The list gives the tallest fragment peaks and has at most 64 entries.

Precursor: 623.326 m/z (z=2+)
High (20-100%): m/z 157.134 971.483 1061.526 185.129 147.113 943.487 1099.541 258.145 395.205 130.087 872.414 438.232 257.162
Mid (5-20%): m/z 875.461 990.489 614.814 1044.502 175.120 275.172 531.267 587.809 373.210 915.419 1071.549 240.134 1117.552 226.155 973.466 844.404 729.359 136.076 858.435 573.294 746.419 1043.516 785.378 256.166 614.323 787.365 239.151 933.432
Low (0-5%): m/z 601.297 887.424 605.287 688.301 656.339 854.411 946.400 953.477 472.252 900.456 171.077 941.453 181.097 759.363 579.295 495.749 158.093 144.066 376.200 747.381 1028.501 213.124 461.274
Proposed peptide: ALADERESVQK
Certainty: confident
Also possible: nothing close
Modified residues: none; Molecular formula: C51H88N16O20; Matched intensity: 78%; Bond coverage: 10 of 10; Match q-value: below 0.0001; Observed mass: 1244.637 Da; Residues whose order the peaks leave open: none
Fragment ions: 147.11 y1, 275.17 y2, 461.27 y4, 746.42 y6, 875.46 y7, 438.23 y7++, 990.49 y8, 495.75 y8++, 1061.53 y9, 531.27 y9++, 587.81 y10++, 185.13 b2, 256.17 b3, 656.34 b6, 785.38 b7, 872.41 b8, 971.48 b9, 1099.54 b10, 130.09 y1-NH3, 257.16 y2-H2O, 258.15 y2-NH3, 573.29 y5-NH3, 858.44 y7-NH3, 973.47 y8-NH3, 1043.52 y9-H2O, 1044.50 y9-NH3, 579.30 y10-NH3++, 854.41 b8-H2O, 953.48 b9-H2O, 157.13 a2, 943.49 a9, 1071.55 a10, 614.32 precursor-H2O++, 614.81 precursor-NH3++, 472.25 internal RESV

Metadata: The sample under study is from Bombyx mori. Developmental time course of the silkworm Bombyx mori covering egg, larval, pupal and adult stages, profiled by paired proteomics and 3' RNA-seq from the same whole-animal samples. Five pooled replicates per timepoint were measured by label-free single-shot proteomics to characterise stage-specific protein dynamics and compare them with transcripts and with Drosophila melanogaster. Experimental condition: material: whole animal; time: pupa, day 3 post-pupation; stage: pupa. Digest: trypsin. The instrument was Orbitrap Exploris 480, and the fragmentation method was HCD.